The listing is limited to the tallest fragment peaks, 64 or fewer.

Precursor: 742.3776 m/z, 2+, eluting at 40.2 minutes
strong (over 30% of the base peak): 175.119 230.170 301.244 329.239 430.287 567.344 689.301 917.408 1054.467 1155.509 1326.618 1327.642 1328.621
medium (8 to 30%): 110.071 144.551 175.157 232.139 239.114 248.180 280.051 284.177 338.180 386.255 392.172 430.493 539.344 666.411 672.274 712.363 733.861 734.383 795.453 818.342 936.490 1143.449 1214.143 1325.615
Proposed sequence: (+229.16)-VTHVEPAEC(+57.02)GR
Probability: 0.99
PTMs: a TMT 6/10/11-plex tag on the N-terminus and carbamidomethylation on C9
Chemical formula: C59[13C]4H103N18[15N]O20S
Calculated monoisotopic mass: 1482.7452 Da
Precursor mass error: -3.1 ppm
Intensity explained: 72%
Backbone bonds with an ion: 8 of 10
Taxon: Bos taurus
Neutral mass: 1482.741 Da
Order taken from the database: P6-E8
Peak labels:
- 110.071: Imm-H
- 175.119: y1
- 230.170: intact tag
- 232.139: y2
- 239.114: internal TH
- 301.244: a1
- 329.239: b1
- 338.180: internal THV
- 392.172: y3
- 430.287: b2
- 539.344: a3
- 567.344: b3
- 666.411: b4
- 672.274: y6-17
- 689.301: y6
- 733.861: precursor-17^2
- 795.453: b5
- 818.342: y7
- 917.408: y8
- 1054.467: y9
- 1155.509: y10

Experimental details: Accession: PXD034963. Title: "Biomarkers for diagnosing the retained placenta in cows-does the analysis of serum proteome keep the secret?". The sample was obtained from Bos taurus. Sample conditions: material: serum; time: 12-24 h after calving; mixed groups: retained placenta and physiologic puerperium samples plus pooled internal standard. Proteins were proteolysed with trypsin. Tandem mass spectra were obtained on Q Exactive.